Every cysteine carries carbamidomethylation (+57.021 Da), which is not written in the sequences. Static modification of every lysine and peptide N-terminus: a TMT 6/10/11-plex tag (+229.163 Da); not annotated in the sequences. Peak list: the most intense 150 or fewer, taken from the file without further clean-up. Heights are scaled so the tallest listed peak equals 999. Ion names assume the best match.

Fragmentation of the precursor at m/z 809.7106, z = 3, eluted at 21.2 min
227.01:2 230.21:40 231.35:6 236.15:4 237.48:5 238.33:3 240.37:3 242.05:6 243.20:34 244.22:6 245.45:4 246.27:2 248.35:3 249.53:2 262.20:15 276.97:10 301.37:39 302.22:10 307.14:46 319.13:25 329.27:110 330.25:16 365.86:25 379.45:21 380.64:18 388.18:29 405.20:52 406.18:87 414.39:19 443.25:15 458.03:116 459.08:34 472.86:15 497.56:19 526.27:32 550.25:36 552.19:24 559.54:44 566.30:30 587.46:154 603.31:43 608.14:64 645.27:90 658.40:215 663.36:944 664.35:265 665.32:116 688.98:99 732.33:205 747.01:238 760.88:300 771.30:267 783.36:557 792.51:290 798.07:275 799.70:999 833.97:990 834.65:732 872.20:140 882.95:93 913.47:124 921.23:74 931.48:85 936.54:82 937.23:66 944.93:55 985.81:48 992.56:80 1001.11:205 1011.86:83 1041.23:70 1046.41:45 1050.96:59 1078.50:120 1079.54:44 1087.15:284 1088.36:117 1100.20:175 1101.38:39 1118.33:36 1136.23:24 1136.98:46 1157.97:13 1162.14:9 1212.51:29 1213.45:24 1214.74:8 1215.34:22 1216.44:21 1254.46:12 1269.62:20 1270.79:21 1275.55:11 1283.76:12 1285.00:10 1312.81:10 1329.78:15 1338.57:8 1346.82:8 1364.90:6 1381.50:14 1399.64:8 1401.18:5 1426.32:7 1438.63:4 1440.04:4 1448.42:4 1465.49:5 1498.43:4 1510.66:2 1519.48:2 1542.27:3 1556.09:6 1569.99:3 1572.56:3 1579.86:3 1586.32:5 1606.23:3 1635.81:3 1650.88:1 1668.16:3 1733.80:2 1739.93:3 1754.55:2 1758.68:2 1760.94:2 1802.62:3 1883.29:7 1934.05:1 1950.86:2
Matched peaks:
- y_3+ +GSR, 319.13
- y_4+ +S, 406.18
- y_5+ +C, 566.30
- y_6+ +P, 663.36
- y_11+, 1215.34
- y_11++, 608.14
- y_13+ +AL, 1399.64
- y_15++ +SP, 792.51
- y_18++ +AVS, 921.23
- b_1+ +V, 329.27
- b_3+ +EE, 587.46
- b_4+ +A, 658.40
- b_14++, 799.70
- b_17++ +S[Phospho]PC, 1011.86
- y_4-H2O+, 388.18
- y_6-H2O+, 645.27
- y_7-H3PO4+, 732.33
- y_15-H2O++, 783.36
- y_18-H3PO4++, 872.20
- y_19-H3PO4++, 936.54
- y_20-H3PO4++, 1001.11
- b_7-H2O+, 913.47
- b_15-H3PO4++, 833.97
- b_20-H3PO4++, 1078.50
- a_1+, 301.37
- b_15++ or b_16-H3PO4++, 882.95
- b_7+ or b_16++, 931.48
- y_6+ M+1, 664.35
- y_11+ M+1, 1216.44
Matches:
1. VEEAVSSPALGGRDS[Phospho]PCSGSR	firm, 99%
PTMs: phosphorylation on S15 | Molecular formula: C92[13C]4H161N29[15N]O39PS | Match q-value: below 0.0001 | From protein: Zinc finger protein 831 (ZNF831, Q5JPB2) | Residues: 725-745 | Taxon: Homo sapiens | Measured neutral mass: 2426.110 Da | Order not fixed by the main ion series: V5-S6, S7-P8, A9-L10, G11-D14, G19-R21

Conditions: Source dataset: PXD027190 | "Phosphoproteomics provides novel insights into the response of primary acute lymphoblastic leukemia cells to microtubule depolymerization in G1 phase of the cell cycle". The biological source of the sample is Homo sapiens. Sample details: strain: ALL-5 primary acute lymphoblastic leukemia cells; material: cells (G1 phase, elutriated); health: acute lymphoblastic leukemia; medium: Iscove's Modified Dulbecco's Medium with supplements; extract: phosphopeptide enriched (TiO2 and Fe-NTA). For digestion, trypsin was used. Instrument used: Orbitrap Fusion Lumos. Fragment tolerance: 0.5 m/z.